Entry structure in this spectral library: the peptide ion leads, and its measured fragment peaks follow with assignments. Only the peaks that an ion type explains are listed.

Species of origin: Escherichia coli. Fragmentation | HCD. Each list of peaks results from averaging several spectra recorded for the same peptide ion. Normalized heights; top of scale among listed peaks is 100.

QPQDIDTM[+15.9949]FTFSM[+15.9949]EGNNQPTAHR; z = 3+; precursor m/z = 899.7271
101.071;10 = a1
120.080;27 = F immonium
175.119;35 = y1
208.107;17 = b2-H2O
209.092;18 = b2-NH3
216.098;4 = internal QD-CO
226.118;4 = b2
244.092;29 = internal QD
312.178;28 = y2
337.150;46 = b3-NH3
346.186;3 = y6-H2O^2
383.214;13 = y3
451.190;8 = b4-H2O
452.176;90 = b4-NH3
484.262;7 = y4
497.745;8 = y9^2
564.278;8 = b5-H2O
565.263;15 = b5-NH3
581.314;100 = y5
679.300;17 = y12^2
709.371;16 = y6
752.832;9 = y13^2
781.340;6 = b7-NH3
803.356;8 = y14^2
823.411;13 = y7
876.887;11 = y15^2
893.727;27 = prec-H2O^3
927.387;12 = b8-H2O
937.450;11 = y8
968.930;9 = y17-CH4SO^2
994.475;35 = y9
1000.933;12 = y17^2
1026.441;18 = y18-CH4SO^2
1049.932;13 = y18-NH3^2
1058.443;28 = y18^2
1074.452;10 = b9-H2O
1106.483;8 = y10-NH3
1114.990;7 = y19^2
1123.516;18 = y10
1172.511;7 = y20^2
1175.499;9 = b10-H2O
1206.559;9 = y11-CH4SO
1270.551;8 = y11
1293.582;13 = y12-CH4SO
1322.567;7 = b11-H2O
1357.582;17 = y12
Estimated probability: 99%